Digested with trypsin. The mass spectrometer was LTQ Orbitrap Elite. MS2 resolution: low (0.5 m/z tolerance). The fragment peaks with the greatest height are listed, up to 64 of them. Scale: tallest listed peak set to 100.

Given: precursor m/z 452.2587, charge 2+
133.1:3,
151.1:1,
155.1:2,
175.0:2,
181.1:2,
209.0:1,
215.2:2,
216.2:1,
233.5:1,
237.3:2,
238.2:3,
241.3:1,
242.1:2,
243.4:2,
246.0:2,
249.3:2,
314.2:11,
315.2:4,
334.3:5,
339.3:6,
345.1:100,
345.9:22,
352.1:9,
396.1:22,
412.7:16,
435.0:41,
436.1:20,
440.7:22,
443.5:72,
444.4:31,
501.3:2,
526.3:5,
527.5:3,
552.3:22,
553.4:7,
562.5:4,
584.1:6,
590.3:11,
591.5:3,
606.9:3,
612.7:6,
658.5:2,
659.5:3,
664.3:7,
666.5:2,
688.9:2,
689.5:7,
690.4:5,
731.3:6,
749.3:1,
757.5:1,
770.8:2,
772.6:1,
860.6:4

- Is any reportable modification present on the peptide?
  The answer is yes: a heavy SILAC label on R8.

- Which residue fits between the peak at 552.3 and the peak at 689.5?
  The separation is 137.2, consistent with histidine (H) at residue mass 137.1.

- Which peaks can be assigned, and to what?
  {"181.1": "y1 +R[Label:13C(6)]", "238.2": "y2 +G", "339.3": "y3 +T", "552.3": "y5 +VN", "689.5": "y6 +H", "345.1": "y6++", "396.1": "y7++ +T", "352.1": "b3 +LTH", "666.5": "b6 +VNT", "334.3": "b3-H2O", "443.5": "p-H2O++", "553.4": "y5 isotope"}

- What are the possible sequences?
  LTHVNTGR[Label:13C(6)]
Match confidence: high

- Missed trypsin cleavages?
  None.

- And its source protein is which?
  Stromal cell-derived factor 2 (SDF2, Q99470), residues 94 to 101.